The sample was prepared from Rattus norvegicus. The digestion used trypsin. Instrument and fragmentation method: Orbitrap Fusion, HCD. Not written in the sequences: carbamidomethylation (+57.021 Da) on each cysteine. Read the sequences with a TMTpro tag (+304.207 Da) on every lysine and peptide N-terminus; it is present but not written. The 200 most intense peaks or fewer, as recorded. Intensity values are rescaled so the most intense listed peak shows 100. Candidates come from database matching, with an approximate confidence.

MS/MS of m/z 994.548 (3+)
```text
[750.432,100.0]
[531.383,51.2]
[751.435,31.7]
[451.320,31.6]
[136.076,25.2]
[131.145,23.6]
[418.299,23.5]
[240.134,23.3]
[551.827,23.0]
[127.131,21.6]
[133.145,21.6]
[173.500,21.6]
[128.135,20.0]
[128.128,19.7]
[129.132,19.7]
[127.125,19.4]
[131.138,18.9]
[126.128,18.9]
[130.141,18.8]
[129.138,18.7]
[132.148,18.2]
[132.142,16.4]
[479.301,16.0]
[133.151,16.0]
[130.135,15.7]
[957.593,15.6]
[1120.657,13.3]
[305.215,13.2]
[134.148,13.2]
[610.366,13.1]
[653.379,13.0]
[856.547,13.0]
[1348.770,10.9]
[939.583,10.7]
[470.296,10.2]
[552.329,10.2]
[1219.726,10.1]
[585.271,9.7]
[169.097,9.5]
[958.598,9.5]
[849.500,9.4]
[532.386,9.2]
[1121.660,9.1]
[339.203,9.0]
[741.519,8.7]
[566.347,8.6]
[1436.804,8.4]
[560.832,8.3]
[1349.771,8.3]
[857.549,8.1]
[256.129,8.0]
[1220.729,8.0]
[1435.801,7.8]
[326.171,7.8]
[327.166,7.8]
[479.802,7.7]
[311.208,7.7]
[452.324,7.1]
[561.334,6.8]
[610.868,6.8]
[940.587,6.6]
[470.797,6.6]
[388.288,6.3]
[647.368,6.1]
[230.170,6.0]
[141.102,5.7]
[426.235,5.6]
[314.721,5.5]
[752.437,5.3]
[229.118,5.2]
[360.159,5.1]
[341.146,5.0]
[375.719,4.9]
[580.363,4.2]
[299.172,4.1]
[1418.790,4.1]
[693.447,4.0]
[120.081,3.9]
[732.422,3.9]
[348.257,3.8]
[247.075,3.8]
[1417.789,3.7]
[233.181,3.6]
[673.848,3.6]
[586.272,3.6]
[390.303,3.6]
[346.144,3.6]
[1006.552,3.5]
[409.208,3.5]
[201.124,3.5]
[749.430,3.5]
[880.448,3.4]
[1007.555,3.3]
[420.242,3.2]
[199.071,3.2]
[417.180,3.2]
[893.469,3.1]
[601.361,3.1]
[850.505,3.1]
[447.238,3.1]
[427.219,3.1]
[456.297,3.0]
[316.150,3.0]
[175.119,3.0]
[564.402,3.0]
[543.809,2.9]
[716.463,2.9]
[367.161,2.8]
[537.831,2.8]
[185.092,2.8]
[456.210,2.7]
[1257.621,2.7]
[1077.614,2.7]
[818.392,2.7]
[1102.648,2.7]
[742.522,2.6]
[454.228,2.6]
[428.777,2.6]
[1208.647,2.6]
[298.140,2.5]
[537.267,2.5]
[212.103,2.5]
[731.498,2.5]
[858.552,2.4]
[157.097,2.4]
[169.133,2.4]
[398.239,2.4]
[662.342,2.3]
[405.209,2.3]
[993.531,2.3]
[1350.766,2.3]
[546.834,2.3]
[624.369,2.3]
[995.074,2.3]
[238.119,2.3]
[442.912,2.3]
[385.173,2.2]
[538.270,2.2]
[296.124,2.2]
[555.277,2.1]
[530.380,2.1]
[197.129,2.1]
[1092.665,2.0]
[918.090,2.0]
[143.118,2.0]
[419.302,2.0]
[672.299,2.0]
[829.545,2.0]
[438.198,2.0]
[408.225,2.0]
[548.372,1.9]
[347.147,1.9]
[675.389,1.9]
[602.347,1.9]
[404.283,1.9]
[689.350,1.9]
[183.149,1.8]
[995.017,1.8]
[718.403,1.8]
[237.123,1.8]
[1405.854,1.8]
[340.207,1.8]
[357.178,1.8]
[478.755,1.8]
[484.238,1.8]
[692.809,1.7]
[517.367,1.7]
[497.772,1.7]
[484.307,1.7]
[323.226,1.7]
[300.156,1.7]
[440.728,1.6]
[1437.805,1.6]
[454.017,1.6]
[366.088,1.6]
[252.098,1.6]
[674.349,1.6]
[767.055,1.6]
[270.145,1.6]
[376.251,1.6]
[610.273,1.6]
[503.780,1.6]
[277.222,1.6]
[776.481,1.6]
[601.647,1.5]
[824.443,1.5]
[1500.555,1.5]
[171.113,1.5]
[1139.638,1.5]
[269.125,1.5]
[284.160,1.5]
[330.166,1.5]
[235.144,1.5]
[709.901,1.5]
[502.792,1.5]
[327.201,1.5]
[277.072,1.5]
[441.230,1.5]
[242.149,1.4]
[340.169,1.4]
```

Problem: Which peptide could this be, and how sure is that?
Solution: LLPLDTYVESPAAVMDLVPSDK (confidence 0.99)

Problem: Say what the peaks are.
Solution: 126.128 reporter ion; 127.125 reporter ion; 127.131 reporter ion; 128.128 reporter ion; 128.135 reporter ion; 129.132 reporter ion; 129.138 reporter ion; 130.135 reporter ion; 130.141 reporter ion; 131.138 reporter ion; 131.145 reporter ion; 132.142 reporter ion; 132.148 reporter ion; 133.145 reporter ion; 133.151 reporter ion; 134.148 reporter ion; 136.076 imm Y; 141.102 internal PA-CO; 143.118 internal AV-CO; 157.097 internal SP-CO; 169.097 internal PA; 169.133 internal VP-CO; 171.113 internal AV; 185.092 internal SP; 197.129 internal VP; 201.124 internal LD-CO; 229.118 internal LD; 238.119 internal SPA-H2O; 240.134 internal PAA; 242.149 internal AAV; 247.075 internal MD; 256.129 internal SPA; 284.160 internal VPS; 298.140 internal VES-H2O; 305.215 whole tag; 316.150 internal VES; 326.171 internal PLD; 327.166 internal SPAA; 330.166 internal LDT; 339.203 internal PAAV; 340.207 internal PAAV isotope; 346.144 internal VMD; 360.159 internal MDL; 375.719 y4++; 385.173 internal ESPA; 390.303 a1; 417.180 internal AVMD; 418.299 b1; 419.302 b1 isotope; 427.219 internal PLDT; 451.320 y1; 452.324 y1 isotope; 531.383 b2; 532.386 b2 isotope; 566.347 y2; 585.271 internal PAAVMD; 586.272 internal PAAVMD isotope; 653.379 y3; 689.350 internal PLDTYV; 732.422 y4-H2O; 741.519 b4; 742.522 b4 isotope; 750.432 y4; 751.435 y4 isotope; 752.437 y4 2nd isotope; 849.500 y5; 850.505 y5 isotope; 856.547 b5; 857.549 b5 isotope; 858.552 b5 2nd isotope; 939.583 b6-H2O; 940.587 b6-H2O isotope; 957.593 b6; 958.598 b6 isotope; 1077.614 y7; 1092.665 a7; 1102.648 b7-H2O; 1120.657 b7; 1121.660 b7 isotope; 1208.647 y8; 1219.726 b8; 1220.729 b8 isotope; 1348.770 b9; 1349.771 b9 isotope; 1350.766 b9 2nd isotope; 1417.789 b10-H2O; 1418.790 b10-H2O isotope; 1435.801 b10; 1436.804 b10 isotope; 1437.805 b10 2nd isotope

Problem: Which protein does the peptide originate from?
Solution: Fucose mutarotase (RGD1311186_predicted, A6HXF9), residues 65 to 86 (shared; other genes: 1).